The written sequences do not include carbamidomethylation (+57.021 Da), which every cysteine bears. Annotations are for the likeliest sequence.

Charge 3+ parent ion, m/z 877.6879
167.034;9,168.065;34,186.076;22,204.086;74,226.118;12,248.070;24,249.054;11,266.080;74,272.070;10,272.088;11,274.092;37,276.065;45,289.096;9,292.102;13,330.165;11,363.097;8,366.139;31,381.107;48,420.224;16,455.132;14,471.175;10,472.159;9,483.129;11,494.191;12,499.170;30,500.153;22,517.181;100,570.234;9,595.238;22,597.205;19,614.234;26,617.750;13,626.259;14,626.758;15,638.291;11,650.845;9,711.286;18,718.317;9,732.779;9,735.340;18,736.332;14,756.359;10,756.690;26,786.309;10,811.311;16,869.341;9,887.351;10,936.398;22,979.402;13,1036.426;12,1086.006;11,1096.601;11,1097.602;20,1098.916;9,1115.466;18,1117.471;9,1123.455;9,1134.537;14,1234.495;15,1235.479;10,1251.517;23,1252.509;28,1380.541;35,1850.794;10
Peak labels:
- internal PQ, 226.118
- y2-H2O+, 248.070
- y2+, 266.080
- b2-NH3+, 272.070
- internal DC, 276.065
- b2+, 289.096
- internal TLD, 330.165
- y3-H2O+, 363.097
- y3+, 381.107
- internal PPPQ, 420.224
- y4+, 494.191
- b4-H2O+, 499.170
- b4-NH3+, 500.153
- b4+, 517.181
- internal PCSGPA, 570.234
- y5+, 595.238
- b5-NH3+, 597.205
- b5+, 614.234
- b6+, 711.286
- y7+, 811.311
- b8+, 936.398
- y9+, 979.402
- y10+, 1036.426
- y11+, 1123.455
- b12-NH3+, 1234.495
- b12+, 1251.517
- y13+, 1380.541
Best match: QCNNPPPQNGGSPCSGPASETLDCS, 99%
Formula: C102H159N33O43S3; Calculated monoisotopic mass: 2630.0432 Da; Mass error: -0.5 ppm; Share of listed intensity explained: 52%; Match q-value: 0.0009; Precursor neutral mass: 2630.042 Da; Residues the ladder does not order: Q1-C2, P7-Q8, N9-S12, P13-C14, P17-A18, S19-E20, C24-S25

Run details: Sample conditions: material: plasma. Digestion protease: trypsin. Fragmentation used: HCD.